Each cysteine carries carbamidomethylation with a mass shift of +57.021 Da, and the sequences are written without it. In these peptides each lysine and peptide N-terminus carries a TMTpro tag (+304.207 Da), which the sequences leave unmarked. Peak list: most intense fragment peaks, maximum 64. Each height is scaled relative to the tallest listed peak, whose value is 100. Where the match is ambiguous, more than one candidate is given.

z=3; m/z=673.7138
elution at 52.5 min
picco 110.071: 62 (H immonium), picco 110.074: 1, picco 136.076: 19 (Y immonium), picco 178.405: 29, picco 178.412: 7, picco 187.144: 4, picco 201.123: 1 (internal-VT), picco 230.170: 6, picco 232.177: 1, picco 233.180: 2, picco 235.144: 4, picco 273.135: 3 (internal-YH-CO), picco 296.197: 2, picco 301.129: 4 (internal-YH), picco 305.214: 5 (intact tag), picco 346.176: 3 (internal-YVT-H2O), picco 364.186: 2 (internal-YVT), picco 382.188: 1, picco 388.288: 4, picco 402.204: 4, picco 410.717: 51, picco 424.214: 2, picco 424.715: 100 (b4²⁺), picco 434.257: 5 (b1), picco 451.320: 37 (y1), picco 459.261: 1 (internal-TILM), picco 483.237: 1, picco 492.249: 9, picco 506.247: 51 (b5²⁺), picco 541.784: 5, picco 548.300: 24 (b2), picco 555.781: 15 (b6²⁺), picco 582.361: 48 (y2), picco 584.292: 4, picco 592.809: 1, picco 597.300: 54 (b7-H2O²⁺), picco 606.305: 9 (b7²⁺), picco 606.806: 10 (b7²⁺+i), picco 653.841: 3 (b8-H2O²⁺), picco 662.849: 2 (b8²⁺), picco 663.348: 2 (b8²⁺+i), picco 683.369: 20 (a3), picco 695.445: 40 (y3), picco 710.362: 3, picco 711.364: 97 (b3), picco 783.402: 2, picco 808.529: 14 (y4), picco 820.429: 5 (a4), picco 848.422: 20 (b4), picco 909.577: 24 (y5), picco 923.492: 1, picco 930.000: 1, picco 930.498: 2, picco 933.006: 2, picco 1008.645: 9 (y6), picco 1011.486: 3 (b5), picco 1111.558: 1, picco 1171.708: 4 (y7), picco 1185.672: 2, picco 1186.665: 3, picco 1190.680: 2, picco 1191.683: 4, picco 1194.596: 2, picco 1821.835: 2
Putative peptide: ENYHYVTILMK (very strong, 99%)
Calculated mass: 2018.1156 Da
Backbone bonds with an ion: 10 of 10
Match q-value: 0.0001
Protein's organism: Homo sapiens
Measured neutral mass: 2018.120 Da

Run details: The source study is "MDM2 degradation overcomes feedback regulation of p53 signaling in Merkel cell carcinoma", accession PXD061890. The sample was sourced from Homo sapiens. The protein sample was treated with trypsin for digestion. Data were collected with HCD fragmentation on Orbitrap Fusion Lumos.